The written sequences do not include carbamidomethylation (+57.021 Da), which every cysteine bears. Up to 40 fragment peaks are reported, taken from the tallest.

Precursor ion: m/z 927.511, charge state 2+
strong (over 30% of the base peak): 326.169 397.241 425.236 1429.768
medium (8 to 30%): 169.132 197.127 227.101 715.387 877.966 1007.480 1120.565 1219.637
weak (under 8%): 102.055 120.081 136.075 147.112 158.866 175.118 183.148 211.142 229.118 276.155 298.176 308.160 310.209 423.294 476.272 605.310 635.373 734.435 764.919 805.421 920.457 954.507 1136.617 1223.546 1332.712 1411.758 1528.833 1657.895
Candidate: VPEVPLVLSDTVESIEK (prob. 99%)
Explained intensity: 95% | Bonds covered: 14 of 16 | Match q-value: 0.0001 | Species: Marchantia polymorpha | Neutral mass: 1853.007 Da | Order not shown by the fragments: T11-V12, S14-I15
Matched peaks:
  147.112 y1
  276.155 y2
  476.272 y4
  605.310 y5
  805.421 y7
  920.457 y8
  1007.480 y9
  1120.565 y10
  1219.637 y11
  1332.712 y12
  1429.768 y13
  715.387 y13++
  1528.833 y14
  764.919 y14++
  1657.895 y15
  877.966 y16++
  197.127 b2
  326.169 b3
  425.236 b4
  635.373 b6
  734.435 b7
  1411.758 y13-H2O
  308.160 b3-H2O
  169.132 a2
  298.176 a3
  397.241 a4
  183.148 internal PL-CO
  211.142 internal PL
  227.101 internal PE
  229.118 internal EV
  310.209 internal VPL
  423.294 internal PLVL
  102.055 immonium E

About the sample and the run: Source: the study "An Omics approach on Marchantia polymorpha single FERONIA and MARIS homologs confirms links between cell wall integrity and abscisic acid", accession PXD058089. The sample derives from Marchantia polymorpha. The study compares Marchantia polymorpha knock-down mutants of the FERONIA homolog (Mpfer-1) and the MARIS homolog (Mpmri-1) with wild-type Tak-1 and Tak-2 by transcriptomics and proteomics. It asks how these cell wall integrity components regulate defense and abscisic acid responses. Enzyme used for proteolysis: trypsin. The peptide ions were fragmented by HCD; the mass spectrometer was Q Exactive Plus.